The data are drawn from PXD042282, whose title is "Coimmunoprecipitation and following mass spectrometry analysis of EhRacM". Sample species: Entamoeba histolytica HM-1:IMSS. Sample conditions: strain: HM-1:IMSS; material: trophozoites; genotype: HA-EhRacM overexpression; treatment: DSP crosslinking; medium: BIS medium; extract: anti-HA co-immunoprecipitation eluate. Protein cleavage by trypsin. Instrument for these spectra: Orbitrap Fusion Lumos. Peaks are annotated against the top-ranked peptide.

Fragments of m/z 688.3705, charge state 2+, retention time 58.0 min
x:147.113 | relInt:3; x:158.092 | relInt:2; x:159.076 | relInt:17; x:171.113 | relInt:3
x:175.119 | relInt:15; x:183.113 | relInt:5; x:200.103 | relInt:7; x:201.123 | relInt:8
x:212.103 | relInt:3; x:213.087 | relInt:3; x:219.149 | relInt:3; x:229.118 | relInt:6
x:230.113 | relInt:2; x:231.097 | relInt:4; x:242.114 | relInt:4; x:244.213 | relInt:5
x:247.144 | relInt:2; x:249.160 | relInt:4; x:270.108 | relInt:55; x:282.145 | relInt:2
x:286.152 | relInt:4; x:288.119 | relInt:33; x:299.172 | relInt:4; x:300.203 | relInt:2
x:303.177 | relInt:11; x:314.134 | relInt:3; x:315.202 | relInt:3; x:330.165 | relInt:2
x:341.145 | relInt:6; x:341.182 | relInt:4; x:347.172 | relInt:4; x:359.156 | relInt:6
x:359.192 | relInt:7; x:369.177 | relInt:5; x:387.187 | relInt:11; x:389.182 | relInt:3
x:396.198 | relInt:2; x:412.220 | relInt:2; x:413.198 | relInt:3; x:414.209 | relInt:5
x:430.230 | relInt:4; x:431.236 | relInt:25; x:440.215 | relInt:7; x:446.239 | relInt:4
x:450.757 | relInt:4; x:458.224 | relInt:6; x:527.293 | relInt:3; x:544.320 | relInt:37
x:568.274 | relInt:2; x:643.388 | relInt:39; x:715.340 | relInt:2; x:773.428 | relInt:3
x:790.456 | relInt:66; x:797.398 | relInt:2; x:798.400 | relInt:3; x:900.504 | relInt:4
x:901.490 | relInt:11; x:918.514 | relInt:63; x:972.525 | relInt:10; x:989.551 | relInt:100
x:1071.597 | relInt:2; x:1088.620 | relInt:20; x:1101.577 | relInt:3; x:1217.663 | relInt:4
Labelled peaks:
* 175.119 = y1+ +R
* 303.177 = y2+ +Q
* 431.236 = y3+ +Q
* 544.320 = y4+ +I
* 643.388 = y5+ +V
* 790.456 = y6+ +F
* 918.514 = y7+ +Q
* 989.551 = y8+ +A
* 1088.620 = y9+ +V
* 1217.663 = y10+ +E
* 159.076 = b2+ +GT
* 288.119 = b3+ +E
* 387.187 = b4+ +V
* 458.224 = b5+ +A
* 158.092 = y1-NH3+
* 286.152 = y2-NH3+
* 414.209 = y3-NH3+
* 527.293 = y4-NH3+
* 773.428 = y6-NH3+
* 901.490 = y7-NH3+
* 972.525 = y8-NH3+
* 1071.597 = y9-NH3+
* 270.108 = b3-H2O+
* 369.177 = b4-H2O+
* 440.215 = b5-H2O+
* 568.274 = b6-H2O+
* 715.340 = b7-H2O+
* 359.192 = a4+
* 430.230 = a5+
* 171.113 = internal VA
* 200.103 = internal AQ
* 201.123 = internal EV-CO
* 213.087 = internal TE-H2O
* 219.149 = internal FV-CO
* 229.118 = internal EV
* 231.097 = internal TE
* 247.144 = internal FV
* 299.172 = internal VAQ
* 330.165 = internal TEV
* 347.172 = internal AQF
* 446.239 = internal VAQF
Call: GTEVAQFVIQQR (near certain)
Modifications: none
Calculated monoisotopic mass: 1374.7256 Da
Precursor error: +0.6 ppm
Explained intensity: 89%
Backbone bonds with an ion: 10 of 11
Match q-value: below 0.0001
Protein: Aminopeptidase (EHI_008380, C4M0L4)
Precursor neutral mass: 1374.726 Da
Stretches of unproven order: G1-T2